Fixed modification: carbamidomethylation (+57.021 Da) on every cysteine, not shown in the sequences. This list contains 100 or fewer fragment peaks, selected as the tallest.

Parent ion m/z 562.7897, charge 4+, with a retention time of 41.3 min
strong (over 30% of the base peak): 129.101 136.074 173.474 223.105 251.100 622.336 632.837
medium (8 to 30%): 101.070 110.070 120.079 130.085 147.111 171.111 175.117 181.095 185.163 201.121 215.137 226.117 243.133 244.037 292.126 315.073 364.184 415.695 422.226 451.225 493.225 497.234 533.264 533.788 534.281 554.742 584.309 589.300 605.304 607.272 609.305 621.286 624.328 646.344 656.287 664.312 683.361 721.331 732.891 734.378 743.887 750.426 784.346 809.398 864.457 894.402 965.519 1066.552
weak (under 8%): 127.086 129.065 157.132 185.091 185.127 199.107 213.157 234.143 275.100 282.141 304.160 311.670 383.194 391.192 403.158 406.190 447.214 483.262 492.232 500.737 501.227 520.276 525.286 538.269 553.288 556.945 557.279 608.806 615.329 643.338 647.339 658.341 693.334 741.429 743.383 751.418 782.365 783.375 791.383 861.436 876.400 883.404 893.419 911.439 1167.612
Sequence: SYIEYQVTPTTTNKPVNHR
Certainty: confident, 99%
Modifications: none; Molecular formula: C99H154N28O32; Monoisotopic mass: 2247.1284 Da; Precursor mass error: +0.6 ppm; Explained intensity: 54%
Explained peaks:
* 101.070 = immonium Q
* 110.070 = immonium H
* 136.074 = immonium Y
* 171.111 = TP-CO internal
* 175.117 = y1
* 181.095 = TP-H2O internal
* 199.107 = TP internal
* 201.121 = VT internal
* 215.137 = IE-CO internal
* 223.105 = a2
* 243.133 = IE internal
* 251.100 = b2
* 292.126 = YQ internal
* 311.670 = y5 2+
* 364.184 = b3
* 391.192 = YQV internal
* 406.190 = YIE internal
* 422.226 = y11 3+
* 483.262 = y8 2+
* 493.225 = b4
* 525.286 = y4
* 533.788 = y9 2+
* 584.309 = y10 2+
* 605.304 = y5-NH3
* 622.336 = y5
* 624.328 = y11-NH3 2+
* 632.837 = y11 2+
* 643.338 = PTTTNK internal
* 656.287 = b5
* 683.361 = y12 2+
* 732.891 = y13 2+
* 750.426 = y6
* 784.346 = b6
* 883.404 = b7
* 965.519 = y8
* 1167.612 = y10

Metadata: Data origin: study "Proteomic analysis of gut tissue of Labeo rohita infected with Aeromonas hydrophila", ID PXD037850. Taxonomy: Labeo rohita. For digestion, trypsin was used. Instrument and fragmentation method: Orbitrap Fusion, HCD.